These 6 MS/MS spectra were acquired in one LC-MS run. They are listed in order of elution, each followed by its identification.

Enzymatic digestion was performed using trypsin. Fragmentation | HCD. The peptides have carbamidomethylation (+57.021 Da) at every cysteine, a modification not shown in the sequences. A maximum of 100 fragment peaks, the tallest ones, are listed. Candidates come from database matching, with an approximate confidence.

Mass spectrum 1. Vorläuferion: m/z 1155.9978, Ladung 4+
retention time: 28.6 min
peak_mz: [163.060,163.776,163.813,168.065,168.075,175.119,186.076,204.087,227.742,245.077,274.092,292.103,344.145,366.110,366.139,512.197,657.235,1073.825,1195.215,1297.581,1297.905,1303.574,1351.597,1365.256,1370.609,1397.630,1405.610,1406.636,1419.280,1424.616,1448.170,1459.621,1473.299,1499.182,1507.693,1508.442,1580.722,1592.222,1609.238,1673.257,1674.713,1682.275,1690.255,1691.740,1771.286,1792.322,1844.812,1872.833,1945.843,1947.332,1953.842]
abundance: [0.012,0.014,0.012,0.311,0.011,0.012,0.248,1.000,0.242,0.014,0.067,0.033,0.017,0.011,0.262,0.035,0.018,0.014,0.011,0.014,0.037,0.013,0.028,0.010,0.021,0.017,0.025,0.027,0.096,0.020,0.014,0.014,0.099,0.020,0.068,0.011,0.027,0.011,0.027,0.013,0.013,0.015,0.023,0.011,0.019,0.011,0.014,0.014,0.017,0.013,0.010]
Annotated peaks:
204.087 HexNAc oxonium
168.065 HexNAc-2H2O oxonium
366.139 HexHexNAc oxonium
186.076 HexNAc-H2O oxonium
1507.693 Y1²⁺
512.197 HexHexNAcFuc oxonium
1609.238 Y2²⁺
1580.722 Y1+Fuc²⁺
1690.255 Y3²⁺
1771.286 Y4²⁺
344.145 b3
1682.275 Y2+Fuc²⁺
245.077 b2
1459.621 b12
1674.713 b14
175.119 y1
Best candidate: EDVVFTCQVEHDSQPAITENHTVR plus an N-glycan near 1810 Da; its composition is open (90%)

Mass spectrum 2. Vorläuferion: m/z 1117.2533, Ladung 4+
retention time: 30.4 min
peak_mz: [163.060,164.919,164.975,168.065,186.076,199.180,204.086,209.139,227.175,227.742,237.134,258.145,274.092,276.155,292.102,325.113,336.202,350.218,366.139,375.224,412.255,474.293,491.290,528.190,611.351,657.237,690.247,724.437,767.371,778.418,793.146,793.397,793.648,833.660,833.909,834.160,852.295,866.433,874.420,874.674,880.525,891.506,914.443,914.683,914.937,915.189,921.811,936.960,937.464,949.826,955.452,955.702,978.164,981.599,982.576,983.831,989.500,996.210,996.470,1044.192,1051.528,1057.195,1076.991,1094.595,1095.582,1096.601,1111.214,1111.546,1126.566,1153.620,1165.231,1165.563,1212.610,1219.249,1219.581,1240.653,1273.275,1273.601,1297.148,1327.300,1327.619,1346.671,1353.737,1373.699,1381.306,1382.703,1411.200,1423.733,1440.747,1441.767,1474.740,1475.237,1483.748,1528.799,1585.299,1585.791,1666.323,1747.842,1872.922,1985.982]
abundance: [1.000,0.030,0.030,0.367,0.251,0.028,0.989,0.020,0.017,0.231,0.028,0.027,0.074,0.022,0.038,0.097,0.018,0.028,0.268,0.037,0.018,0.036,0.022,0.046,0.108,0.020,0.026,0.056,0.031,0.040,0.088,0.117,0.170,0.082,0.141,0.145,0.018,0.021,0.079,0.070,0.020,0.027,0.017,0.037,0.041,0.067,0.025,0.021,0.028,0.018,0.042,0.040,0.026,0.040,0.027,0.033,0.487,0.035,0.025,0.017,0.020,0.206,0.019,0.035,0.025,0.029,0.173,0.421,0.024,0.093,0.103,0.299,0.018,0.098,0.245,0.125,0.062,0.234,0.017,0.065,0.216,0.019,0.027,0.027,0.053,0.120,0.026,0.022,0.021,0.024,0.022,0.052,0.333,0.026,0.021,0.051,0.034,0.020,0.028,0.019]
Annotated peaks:
204.086 HexNAc oxonium
989.500 Y1³⁺
1111.546 Y3³⁺ M+1
168.065 HexNAc-2H2O oxonium
1483.748 Y1²⁺
1165.563 Y4³⁺ M+1
366.139 HexHexNAc oxonium
186.076 HexNAc-H2O oxonium
1219.581 b11-NH3
1057.195 Y2³⁺
1111.214 Y3³⁺
793.648 Y2⁴⁺ M+2
834.160 Y3⁴⁺ M+2
833.909 Y3⁴⁺ M+1
1240.653 y12
793.397 Y2⁴⁺ M+1
611.351 y5
1165.231 Y4³⁺
1219.249 Y5³⁺
1153.620 y11
793.146 Y2⁴⁺
833.660 Y3⁴⁺
915.189 Y5⁴⁺ M+2
724.437 y6
1585.791 Y2²⁺ M+1
528.190 Hex2HexNAc oxonium
914.937 Y5⁴⁺ M+1
778.418 b7
375.224 y3
914.683 Y5⁴⁺
474.293 y4
1666.323 Y3²⁺
1096.601 y10
199.180 a2
350.218 internal VIH
1872.922 y18
937.464 y18²⁺ M+1
237.134 internal HV
1353.737 y13
891.506 b8
258.145 y2-H2O
921.811 Y0³⁺
1423.733 y14-NH3
276.155 y2
491.290 y9²⁺
1585.299 Y2²⁺
936.960 y18²⁺
880.525 y8
209.139 internal HV-CO
1985.982 y19
412.255 b4
336.202 internal HVV
227.175 b2
Best candidate: LLNATHQIGCQSSISGDTGVIHVVEK carrying about 1703 Da of N-glycan of unsettled composition (90%)

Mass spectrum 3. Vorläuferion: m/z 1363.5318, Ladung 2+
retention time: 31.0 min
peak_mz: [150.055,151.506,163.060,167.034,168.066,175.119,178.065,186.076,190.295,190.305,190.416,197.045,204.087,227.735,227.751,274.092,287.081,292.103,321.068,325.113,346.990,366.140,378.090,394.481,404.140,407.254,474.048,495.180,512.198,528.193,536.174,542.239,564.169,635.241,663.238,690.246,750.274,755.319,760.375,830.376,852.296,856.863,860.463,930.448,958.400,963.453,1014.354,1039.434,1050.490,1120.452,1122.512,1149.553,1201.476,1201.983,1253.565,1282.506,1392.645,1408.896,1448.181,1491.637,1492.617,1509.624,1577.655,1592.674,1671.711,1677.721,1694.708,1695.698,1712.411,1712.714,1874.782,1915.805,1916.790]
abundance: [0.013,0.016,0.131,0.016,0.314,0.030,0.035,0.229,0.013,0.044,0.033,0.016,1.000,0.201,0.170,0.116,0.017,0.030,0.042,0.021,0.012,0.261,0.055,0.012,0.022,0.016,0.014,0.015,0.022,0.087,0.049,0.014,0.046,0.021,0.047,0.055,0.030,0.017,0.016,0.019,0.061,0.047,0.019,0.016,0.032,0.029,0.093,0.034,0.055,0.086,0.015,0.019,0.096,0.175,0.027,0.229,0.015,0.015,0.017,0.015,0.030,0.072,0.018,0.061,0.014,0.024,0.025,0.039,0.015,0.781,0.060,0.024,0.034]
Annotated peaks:
204.087 HexNAc oxonium
1712.714 Y1
168.066 HexNAc-2H2O oxonium
366.140 HexHexNAc oxonium
186.076 HexNAc-H2O oxonium
1201.983 Y5²⁺ M+1
1201.476 Y5²⁺
528.193 Hex2HexNAc oxonium
1120.452 Y4²⁺
1509.624 Y0
378.090 b3
536.174 a4
663.238 b5
856.863 Y1²⁺
564.169 b4
321.068 b2
1039.434 Y3²⁺
958.400 Y2²⁺
175.119 y1
750.274 b6
1915.805 Y2
404.140 internal CGW
635.241 a5
830.376 y7-NH3
755.319 Y0²⁺
760.375 y6
Best candidate: CCGWVSPSNWTR, glycosylated (about 1216 Da of glycan, composition uncertain) (90%)

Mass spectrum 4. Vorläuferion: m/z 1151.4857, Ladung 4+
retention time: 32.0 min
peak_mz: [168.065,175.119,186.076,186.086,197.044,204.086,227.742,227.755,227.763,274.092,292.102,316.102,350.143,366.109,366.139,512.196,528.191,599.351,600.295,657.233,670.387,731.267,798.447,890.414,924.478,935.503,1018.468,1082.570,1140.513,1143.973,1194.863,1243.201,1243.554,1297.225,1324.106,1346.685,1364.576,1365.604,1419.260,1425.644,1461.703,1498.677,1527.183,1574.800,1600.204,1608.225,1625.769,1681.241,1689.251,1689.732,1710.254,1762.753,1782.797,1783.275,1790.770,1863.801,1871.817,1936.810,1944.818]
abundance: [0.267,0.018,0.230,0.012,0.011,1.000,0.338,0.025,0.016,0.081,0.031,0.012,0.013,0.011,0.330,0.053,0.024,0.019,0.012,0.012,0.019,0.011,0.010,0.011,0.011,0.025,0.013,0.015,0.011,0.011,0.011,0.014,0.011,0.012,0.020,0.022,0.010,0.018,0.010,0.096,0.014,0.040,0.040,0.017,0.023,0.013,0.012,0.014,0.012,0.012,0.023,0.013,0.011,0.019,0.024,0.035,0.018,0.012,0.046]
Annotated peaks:
204.086 HexNAc oxonium
366.139 HexHexNAc oxonium
168.065 HexNAc-2H2O oxonium
186.076 HexNAc-H2O oxonium
1425.644 Y1²⁺
512.196 HexHexNAcFuc oxonium
1527.183 Y2²⁺
1498.677 Y1+Fuc²⁺
935.503 y8
528.191 Hex2HexNAc oxonium
1600.204 Y2+Fuc²⁺
1346.685 y11
1324.106 Y0²⁺
670.387 y6
599.351 y5
175.119 y1
1574.800 y13
1082.570 y9
1461.703 y12
1018.468 Y2³⁺
1608.225 Y3²⁺
186.086 b2
1689.251 Y4²⁺
798.447 y7
Best candidate: ANDSDQGANAEIDYTFHQAPEVVR with an N-glycan of about 1956 Da, composition not settled (90%)

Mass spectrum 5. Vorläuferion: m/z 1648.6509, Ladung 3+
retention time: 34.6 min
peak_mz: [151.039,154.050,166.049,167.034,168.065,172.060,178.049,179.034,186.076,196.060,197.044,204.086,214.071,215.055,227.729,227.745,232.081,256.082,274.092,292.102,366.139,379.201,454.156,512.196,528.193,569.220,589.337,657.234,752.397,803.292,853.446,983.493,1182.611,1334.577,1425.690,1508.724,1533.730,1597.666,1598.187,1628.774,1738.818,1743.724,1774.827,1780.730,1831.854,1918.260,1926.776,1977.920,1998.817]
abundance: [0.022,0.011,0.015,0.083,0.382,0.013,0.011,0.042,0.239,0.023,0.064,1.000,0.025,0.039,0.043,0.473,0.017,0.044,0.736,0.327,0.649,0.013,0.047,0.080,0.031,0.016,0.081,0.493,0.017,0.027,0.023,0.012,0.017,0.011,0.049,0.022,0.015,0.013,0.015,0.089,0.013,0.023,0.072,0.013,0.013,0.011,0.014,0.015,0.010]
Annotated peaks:
204.086 HexNAc oxonium
274.092 NeuAc-H2O oxonium
366.139 HexHexNAc oxonium
657.234 HexHexNAcNeuAc oxonium
168.065 HexNAc-2H2O oxonium
292.102 NeuAc oxonium
186.076 HexNAc-H2O oxonium
1628.774 Y1
589.337 y5
512.196 HexHexNAcFuc oxonium
1774.827 Y1+Fuc
1425.690 Y0
528.193 Hex2HexNAc oxonium
853.446 y7
752.397 y6
1182.611 y10
1977.920 Y2+Fuc
1831.854 Y2
379.201 y3
Best candidate: NESLETYPLTMK carrying about 3518 Da of N-glycan of unsettled composition (90%)

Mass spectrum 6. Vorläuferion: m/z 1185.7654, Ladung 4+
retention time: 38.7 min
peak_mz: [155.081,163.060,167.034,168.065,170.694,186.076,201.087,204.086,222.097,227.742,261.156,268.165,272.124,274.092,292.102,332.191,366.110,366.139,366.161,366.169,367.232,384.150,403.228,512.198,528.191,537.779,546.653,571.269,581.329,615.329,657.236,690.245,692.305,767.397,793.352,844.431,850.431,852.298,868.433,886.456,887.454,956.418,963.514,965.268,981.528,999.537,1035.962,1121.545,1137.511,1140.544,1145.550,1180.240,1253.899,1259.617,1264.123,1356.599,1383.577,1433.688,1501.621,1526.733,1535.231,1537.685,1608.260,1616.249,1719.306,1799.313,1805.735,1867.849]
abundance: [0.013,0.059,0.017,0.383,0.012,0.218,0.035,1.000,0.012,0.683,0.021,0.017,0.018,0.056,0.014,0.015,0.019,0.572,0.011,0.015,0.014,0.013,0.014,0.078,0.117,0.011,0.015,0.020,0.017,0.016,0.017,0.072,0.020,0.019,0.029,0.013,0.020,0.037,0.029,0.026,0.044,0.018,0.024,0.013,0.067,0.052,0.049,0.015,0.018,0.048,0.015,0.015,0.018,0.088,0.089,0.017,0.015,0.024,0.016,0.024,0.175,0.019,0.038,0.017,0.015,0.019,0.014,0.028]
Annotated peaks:
204.086 HexNAc oxonium
366.139 HexHexNAc oxonium
168.065 HexNAc-2H2O oxonium
186.076 HexNAc-H2O oxonium
1535.231 Y1²⁺
528.191 Hex2HexNAc oxonium
512.198 HexHexNAcFuc oxonium
981.528 b10-H2O
999.537 b10
1608.260 Y1+Fuc²⁺
201.087 b2
868.433 b9-H2O
793.352 y7
1867.849 y18
886.456 b9
1433.688 Y0²⁺
261.156 y2
571.269 b6
692.305 y6
767.397 b8-H2O
272.124 b3
956.418 y8
268.165 internal LPG
1501.621 y14
332.191 y3
403.228 y4
367.232 internal PGLV
155.081 internal PG
Best candidate: AEALGETLTLPGLVSADNGTYTCEAANK with an N-glycan of about 1874 Da, composition not settled (90%)